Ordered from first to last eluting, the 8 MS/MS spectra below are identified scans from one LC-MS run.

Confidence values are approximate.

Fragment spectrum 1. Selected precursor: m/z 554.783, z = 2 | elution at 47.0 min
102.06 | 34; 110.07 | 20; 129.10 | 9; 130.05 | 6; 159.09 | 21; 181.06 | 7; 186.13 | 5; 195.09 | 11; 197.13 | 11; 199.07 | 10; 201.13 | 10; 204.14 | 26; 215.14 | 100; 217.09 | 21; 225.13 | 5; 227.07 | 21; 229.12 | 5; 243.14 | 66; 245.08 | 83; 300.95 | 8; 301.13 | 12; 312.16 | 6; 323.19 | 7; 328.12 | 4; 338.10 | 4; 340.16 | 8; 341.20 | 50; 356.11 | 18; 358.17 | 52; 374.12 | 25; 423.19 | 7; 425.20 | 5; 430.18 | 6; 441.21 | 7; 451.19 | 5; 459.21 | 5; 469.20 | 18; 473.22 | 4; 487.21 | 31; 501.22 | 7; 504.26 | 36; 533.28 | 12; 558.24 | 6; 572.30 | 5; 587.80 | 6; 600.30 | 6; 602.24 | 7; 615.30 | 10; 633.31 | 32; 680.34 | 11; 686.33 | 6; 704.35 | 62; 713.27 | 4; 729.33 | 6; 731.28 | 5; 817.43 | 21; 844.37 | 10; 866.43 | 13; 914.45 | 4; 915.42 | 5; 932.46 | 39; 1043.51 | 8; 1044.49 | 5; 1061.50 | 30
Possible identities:
* IEWFGSNGKA, probability 90%
Peak labels: 215.14 (a2); 243.14 (b2); 102.06 (immonium E); 633.31 (b5); 159.09 (immonium W); 866.43 (y8); 533.28 (y6); 680.34 (y7); 201.13 (y2-NH3); 615.30 (b5-H2O); 225.13 (b2-H2O); 425.20 (y8-NH3^2)
Probable co-eluting peptide: IEDELEDLAEYHGK (3+), giving 204.14 (y2); 341.20 (y3); 358.17 (b3); 487.21 (b4); 504.26 (y4); 600.30 (b5); 704.35 (y6); 817.43 (y7); 844.37 (b7); 932.46 (y8); 1061.50 (y9)

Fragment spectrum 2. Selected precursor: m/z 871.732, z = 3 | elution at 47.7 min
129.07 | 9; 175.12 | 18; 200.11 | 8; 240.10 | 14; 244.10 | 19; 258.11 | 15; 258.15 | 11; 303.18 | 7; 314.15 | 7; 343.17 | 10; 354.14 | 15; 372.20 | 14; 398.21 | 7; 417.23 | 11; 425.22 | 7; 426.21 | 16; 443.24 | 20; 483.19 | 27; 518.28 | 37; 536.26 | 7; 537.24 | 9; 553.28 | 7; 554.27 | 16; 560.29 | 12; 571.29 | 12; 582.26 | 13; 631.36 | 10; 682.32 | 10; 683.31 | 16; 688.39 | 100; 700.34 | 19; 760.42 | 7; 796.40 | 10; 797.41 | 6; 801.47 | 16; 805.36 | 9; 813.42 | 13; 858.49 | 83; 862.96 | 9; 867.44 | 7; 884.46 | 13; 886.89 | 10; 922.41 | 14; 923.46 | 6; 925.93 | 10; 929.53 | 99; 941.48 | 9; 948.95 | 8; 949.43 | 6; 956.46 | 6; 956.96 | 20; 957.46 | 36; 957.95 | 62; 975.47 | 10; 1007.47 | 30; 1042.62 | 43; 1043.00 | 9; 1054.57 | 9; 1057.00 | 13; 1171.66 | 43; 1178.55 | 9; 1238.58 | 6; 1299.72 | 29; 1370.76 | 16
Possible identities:
* EQNEVVAAYSM[Oxidation]HDFSESLGVNDR, probability 90%
Peak labels: 1007.47 (y18^2); 483.19 (b4-H2O); 175.12 (y1); 258.11 (b2); 354.14 (b3-H2O); 372.20 (y7-NH3^2); 240.10 (b2-H2O); 922.41 (y16^2); 1057.00 (y19^2); 582.26 (b5-H2O); 560.29 (y5); 886.89 (y15^2); 975.47 (y18-CH4SO^2); 1178.55 (y21^2); 805.36 (y14^2); 553.28 (y10-H2O^2); 1238.58 (y11)
Probable co-eluting peptide: TGVNAQEIAGIGITNQR (2+), giving 258.15 (b3); 303.18 (y2); 417.23 (y3); 518.28 (y4); 571.29 (b6); 631.36 (y5); 688.39 (y6); 700.34 (b7); 801.47 (y7); 813.42 (b8); 858.49 (y8); 884.46 (b9); 929.53 (y9); 941.48 (b10); 1054.57 (b11); 1171.66 (y11); 1299.72 (y12); 1370.76 (y13)

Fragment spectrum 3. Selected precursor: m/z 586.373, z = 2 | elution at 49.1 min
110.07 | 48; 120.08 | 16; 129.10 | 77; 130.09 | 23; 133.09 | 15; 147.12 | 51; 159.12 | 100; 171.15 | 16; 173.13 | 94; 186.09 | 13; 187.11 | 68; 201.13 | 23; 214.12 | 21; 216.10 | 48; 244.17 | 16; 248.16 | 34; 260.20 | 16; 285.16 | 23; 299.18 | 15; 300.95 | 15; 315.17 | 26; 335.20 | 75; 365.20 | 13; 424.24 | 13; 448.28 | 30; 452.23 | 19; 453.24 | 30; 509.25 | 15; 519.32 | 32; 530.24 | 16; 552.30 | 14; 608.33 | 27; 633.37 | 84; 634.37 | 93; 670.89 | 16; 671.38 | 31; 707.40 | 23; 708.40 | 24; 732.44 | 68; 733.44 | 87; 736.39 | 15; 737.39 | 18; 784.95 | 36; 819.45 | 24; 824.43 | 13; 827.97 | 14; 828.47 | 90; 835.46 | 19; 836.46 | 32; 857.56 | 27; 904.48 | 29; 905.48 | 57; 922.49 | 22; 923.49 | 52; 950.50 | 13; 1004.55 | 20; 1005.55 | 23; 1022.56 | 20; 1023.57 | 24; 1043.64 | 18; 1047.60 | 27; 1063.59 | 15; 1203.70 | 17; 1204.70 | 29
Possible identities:
* KWVQLASVLK, probability 90%
Peak labels: 147.12 (y1); 857.56 (y8); 130.09 (y1-NH3); 1043.64 (y9); 260.20 (y2)

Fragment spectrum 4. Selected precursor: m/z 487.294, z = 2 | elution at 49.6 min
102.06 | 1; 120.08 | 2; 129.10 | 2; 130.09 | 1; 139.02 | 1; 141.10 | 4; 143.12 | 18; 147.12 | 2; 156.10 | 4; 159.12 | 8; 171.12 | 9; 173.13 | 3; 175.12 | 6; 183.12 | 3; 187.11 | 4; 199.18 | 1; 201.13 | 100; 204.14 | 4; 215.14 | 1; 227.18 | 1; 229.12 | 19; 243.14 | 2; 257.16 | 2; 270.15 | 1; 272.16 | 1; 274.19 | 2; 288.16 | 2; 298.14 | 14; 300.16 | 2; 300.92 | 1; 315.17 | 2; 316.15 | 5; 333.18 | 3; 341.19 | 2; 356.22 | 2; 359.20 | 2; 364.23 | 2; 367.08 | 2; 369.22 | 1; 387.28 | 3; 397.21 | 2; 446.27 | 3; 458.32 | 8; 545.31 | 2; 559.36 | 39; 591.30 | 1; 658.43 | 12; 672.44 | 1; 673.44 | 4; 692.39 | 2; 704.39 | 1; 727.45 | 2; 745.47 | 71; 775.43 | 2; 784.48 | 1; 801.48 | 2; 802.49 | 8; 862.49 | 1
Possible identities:
* DISVTAIVR, probability 99%
Peak labels: 201.13 (a2); 745.47 (y7); 559.36 (y5); 229.12 (b2); 298.14 (b3-H2O); 658.43 (y6); 458.32 (y4); 159.12 (int. SV-CO); 175.12 (y1); 316.15 (b3); 187.11 (int. SV); 387.28 (y3); 364.23 (y7-H2O^2); 397.21 (b4-H2O); 274.19 (y2); 257.16 (y2-NH3); 288.16 (a3); 727.45 (y7-H2O); 359.20 (int. SVTA); 272.16 (int. VTA)
Probable co-eluting peptide: AVELLLEGK (2+), giving 147.12 (y1); 171.12 (b2); 204.14 (y2); 300.16 (b3); 333.18 (y3); 446.27 (y4); 672.44 (y6); 801.48 (y7)

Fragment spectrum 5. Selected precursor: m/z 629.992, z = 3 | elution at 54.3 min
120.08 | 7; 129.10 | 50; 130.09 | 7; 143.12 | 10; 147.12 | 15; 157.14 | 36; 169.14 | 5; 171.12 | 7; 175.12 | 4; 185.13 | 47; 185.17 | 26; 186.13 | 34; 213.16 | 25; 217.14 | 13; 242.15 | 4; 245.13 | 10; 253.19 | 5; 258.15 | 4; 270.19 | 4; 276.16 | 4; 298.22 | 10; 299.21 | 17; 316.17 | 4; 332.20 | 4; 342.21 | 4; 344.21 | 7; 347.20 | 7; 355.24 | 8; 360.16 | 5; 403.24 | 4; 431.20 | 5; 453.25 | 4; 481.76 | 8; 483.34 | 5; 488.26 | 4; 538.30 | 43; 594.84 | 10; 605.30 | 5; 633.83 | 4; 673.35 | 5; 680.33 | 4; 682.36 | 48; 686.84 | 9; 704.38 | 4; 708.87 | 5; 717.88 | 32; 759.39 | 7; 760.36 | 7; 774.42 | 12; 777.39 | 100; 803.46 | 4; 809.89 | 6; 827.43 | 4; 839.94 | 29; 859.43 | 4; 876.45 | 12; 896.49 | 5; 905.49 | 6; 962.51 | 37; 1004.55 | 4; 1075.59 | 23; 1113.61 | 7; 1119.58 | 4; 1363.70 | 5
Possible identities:
* GLVVM[Oxidation]PSREEFGEFFK, probability 90%
Peak labels: 129.10 (y1-H2O); 147.12 (y1); 143.12 (a2); 686.84 (y11^2); 760.36 (y12^2); 120.08 (immonium F); 171.12 (b2); 130.09 (y1-NH3); 809.89 (y13^2); 859.43 (y14^2); 270.19 (b3); 827.43 (y14-CH4SO^2)

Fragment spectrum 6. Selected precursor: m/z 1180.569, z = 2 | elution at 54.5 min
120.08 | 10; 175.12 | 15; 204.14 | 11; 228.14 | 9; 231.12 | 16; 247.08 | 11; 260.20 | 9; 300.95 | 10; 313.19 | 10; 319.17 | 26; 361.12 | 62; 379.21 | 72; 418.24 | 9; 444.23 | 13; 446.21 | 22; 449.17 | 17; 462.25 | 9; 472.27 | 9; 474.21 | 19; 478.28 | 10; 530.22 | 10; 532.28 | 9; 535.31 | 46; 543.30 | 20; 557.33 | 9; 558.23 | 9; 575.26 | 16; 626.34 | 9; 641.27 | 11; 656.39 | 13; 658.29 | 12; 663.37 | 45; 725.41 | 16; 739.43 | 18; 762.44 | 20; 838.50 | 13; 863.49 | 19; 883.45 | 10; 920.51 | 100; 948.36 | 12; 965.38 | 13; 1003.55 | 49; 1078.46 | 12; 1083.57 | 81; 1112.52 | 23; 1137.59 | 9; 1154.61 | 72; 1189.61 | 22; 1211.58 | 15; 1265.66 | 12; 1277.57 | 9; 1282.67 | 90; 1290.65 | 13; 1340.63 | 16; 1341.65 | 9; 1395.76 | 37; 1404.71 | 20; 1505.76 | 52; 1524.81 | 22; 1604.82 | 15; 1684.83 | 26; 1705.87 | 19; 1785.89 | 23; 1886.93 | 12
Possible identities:
* MDNLTTC[Carbamidomethyl]EIQAYGTVQGVGFR, probability 99%
Peak labels: 920.51 (y9); 1282.67 (y12); 1083.57 (y10); 379.21 (y3); 1154.61 (y11); 361.12 (b3); 535.31 (y5); 663.37 (y6); 1395.76 (y13); 1684.83 (y15); 1785.89 (y16); 446.21 (a4); 1524.81 (y14); 762.44 (y7); 863.49 (y8); 474.21 (b4); 575.26 (b5); 175.12 (y1); 965.38 (b8); 1078.46 (b9); 948.36 (b8-NH3); 1886.93 (y17); 1265.66 (y12-NH3); 247.08 (b2); 120.08 (immonium F); 478.28 (y4); 313.19 (int. IQA); 1137.59 (y11-NH3); 228.14 (int. NL); 1277.57 (b11); 558.23 (b5-NH3)
Probable co-eluting peptide: VMLQALTVTNTGEPTTDETVLK (2+), giving 231.12 (b2); 260.20 (y2); 543.30 (b5); 656.39 (b6); 1003.55 (y9); 1189.61 (y11); 1404.71 (y13); 1505.76 (y14); 1604.82 (y15); 1705.87 (y16)

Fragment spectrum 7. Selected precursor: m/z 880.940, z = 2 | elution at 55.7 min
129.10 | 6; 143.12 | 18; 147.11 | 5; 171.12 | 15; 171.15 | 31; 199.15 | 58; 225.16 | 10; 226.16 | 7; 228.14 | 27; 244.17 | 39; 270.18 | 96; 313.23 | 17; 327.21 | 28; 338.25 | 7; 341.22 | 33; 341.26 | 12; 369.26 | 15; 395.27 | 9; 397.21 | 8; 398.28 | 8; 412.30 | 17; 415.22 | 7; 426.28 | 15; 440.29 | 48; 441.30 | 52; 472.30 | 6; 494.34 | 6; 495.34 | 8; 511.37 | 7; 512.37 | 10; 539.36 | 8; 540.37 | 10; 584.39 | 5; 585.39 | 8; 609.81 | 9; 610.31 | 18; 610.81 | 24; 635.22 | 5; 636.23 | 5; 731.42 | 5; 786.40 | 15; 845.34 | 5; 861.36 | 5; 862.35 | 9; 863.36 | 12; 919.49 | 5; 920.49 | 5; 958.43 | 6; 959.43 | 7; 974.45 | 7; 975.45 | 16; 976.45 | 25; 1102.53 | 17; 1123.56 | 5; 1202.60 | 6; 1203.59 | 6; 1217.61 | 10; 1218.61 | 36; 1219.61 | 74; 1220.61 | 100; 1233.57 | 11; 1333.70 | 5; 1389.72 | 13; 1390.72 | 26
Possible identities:
* EITALMGMQPQEAWR, probability 90%
Peak labels: 1102.53 (y9); 786.40 (y6); 1233.57 (y10); 397.21 (b4-H2O); 415.22 (b4)

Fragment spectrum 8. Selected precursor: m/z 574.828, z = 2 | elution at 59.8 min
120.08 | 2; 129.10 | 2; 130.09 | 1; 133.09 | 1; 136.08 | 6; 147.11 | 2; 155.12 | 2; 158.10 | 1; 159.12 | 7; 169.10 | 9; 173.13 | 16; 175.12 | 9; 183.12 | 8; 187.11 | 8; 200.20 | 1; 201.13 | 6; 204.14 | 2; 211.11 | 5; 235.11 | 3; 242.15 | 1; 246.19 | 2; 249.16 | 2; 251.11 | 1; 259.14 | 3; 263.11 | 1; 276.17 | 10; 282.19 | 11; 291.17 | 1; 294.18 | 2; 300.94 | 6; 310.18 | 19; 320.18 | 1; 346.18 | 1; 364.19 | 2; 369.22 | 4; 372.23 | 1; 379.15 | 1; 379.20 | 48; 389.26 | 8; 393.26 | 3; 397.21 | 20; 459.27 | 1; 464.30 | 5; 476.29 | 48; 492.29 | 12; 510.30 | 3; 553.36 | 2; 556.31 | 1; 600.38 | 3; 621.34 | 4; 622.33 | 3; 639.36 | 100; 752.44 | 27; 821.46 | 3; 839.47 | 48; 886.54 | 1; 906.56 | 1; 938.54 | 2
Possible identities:
* [Gln->pyro-Glu]-QVVSLYSLTR, probability 99%
Peak labels: 639.36 (y5); 379.20 (b4-H2O); 839.47 (y7); 476.29 (y4); 752.44 (y6); 397.21 (b4); 310.18 (b3); 173.13 (int. SL-CO); 492.29 (b5-H2O); 282.19 (a3); 276.17 (y2); 175.12 (y1); 169.10 (int. VS-H2O); 187.11 (int. VS); 389.26 (y3); 183.12 (a2); 159.12 (int. VS-CO); 136.08 (immonium Y); 201.13 (int. SL); 211.11 (b2); 621.34 (y5-H2O); 369.22 (a4); 259.14 (y2-NH3); 821.46 (y7-H2O); 510.30 (b5); 622.33 (y5-NH3); 938.54 (y8); 364.19 (int. SLY); 346.18 (int. SLY-H2O); 158.10 (y1-NH3); 372.23 (y3-NH3); 320.18 (y5^2); 251.11 (int. YS)

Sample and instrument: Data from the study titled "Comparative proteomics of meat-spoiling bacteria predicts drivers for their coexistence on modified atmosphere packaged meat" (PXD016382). The sample: material: bacterial cells; medium: meat simulation medium; time: exponential growth phase. The proteins underwent trypsin digestion. Fragment spectra were generated by HCD and measured on Q Exactive HF-X.